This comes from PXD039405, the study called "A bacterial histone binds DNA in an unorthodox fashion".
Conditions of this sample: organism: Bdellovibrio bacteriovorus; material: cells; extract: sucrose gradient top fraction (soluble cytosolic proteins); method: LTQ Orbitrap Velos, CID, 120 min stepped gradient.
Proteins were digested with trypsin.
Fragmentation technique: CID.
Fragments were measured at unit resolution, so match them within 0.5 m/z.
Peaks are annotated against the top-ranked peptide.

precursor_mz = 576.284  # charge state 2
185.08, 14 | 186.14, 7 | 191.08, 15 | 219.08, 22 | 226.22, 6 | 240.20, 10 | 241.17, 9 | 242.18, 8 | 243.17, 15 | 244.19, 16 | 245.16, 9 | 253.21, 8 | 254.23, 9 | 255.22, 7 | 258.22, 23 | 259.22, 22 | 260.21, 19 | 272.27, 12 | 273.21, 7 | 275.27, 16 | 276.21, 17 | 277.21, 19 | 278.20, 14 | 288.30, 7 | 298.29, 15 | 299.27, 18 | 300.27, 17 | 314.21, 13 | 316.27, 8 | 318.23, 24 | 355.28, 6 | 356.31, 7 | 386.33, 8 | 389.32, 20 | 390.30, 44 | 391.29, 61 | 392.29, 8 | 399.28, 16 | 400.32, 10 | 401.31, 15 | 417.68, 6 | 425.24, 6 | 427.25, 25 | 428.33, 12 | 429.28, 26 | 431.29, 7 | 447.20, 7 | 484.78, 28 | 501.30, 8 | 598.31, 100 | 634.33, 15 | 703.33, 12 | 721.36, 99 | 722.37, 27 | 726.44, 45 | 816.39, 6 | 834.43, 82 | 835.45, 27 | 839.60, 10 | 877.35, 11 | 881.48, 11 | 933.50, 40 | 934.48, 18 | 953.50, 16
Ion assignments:
275.27	y2+ +KK
390.30	y3+ +D
634.33	y5+ +DE
721.36	y6+ +S
834.43	y7+ +I
417.68	y7++
933.50	y8+ +V
219.08	b2+ +SM
318.23	b3+ +V
431.29	b4+ +I
877.35	b8+
258.22	y2-NH3+
501.30	y4-H2O+
703.33	y6-H2O+
816.39	y7-H2O+
191.08	a2+
722.37	y6+ isotope
835.45	y7+ isotope
934.48	y8+ isotope
Possible sequences: {"SMVISDEDKK": "confident"}
Theoretical neutral mass: 1150.5540 Da; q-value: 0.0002; Protein match: ATP-dependent zinc metalloprotease FtsH 1 (ftsH1, Q6MLS7); Protein positions: 411-420; Taxon: Bdellovibrio bacteriovorus